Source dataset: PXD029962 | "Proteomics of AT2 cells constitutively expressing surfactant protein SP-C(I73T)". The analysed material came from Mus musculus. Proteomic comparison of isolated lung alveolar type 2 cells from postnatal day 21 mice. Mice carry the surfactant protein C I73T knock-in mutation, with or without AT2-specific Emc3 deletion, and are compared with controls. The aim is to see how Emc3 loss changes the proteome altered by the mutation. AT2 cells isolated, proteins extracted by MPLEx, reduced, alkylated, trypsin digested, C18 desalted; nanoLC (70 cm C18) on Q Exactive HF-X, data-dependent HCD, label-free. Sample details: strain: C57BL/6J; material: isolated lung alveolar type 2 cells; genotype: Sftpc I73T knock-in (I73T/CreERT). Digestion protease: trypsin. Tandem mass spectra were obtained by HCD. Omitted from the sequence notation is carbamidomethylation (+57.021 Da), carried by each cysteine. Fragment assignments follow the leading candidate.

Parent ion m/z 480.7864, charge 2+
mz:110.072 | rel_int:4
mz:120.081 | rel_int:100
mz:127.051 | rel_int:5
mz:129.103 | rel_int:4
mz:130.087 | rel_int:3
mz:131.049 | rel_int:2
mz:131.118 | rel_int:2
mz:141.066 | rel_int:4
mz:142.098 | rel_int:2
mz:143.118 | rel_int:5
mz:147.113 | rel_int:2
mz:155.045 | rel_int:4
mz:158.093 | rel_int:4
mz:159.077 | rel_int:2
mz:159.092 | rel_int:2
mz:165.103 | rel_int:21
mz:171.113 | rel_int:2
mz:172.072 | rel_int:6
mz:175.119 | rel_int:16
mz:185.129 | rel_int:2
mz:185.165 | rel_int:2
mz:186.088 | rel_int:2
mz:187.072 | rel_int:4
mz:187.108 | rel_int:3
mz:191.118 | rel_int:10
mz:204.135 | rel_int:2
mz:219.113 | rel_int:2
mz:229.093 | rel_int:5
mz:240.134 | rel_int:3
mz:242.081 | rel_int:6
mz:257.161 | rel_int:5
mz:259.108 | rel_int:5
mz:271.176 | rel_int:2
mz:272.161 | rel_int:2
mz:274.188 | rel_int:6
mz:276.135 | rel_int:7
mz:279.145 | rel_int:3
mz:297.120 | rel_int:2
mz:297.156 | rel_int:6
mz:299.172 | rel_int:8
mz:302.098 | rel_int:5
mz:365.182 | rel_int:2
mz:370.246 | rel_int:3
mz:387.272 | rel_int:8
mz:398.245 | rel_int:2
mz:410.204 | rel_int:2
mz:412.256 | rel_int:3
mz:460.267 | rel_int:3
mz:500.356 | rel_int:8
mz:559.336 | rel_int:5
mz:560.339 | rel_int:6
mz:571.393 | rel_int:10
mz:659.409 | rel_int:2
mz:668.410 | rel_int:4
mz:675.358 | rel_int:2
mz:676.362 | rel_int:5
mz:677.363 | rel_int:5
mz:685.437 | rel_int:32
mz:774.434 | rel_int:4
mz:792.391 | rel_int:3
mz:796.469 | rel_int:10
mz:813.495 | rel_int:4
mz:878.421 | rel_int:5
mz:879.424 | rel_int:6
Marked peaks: F immonium (120.081), y1-NH3 (158.093), y1 (175.119), int AL (185.129), int NA (186.088), y2-NH3 (257.161), b2-NH3 (259.108), y2 (274.188), b2 (276.135), int NAL (299.172), y3-NH3 (370.246), y3 (387.272), int NALL (412.256), y4 (500.356), y5 (571.393), y6-NH3 (668.410), y6 (685.437), y7-NH3 (796.469), y7 (813.495)
Putative peptide: FQNALLVR
Reliability: 35%
Runners-up: FQNAILVR (confidence 30%); FQNALIVR (confidence 30%)
Measured neutral mass: 959.558 Da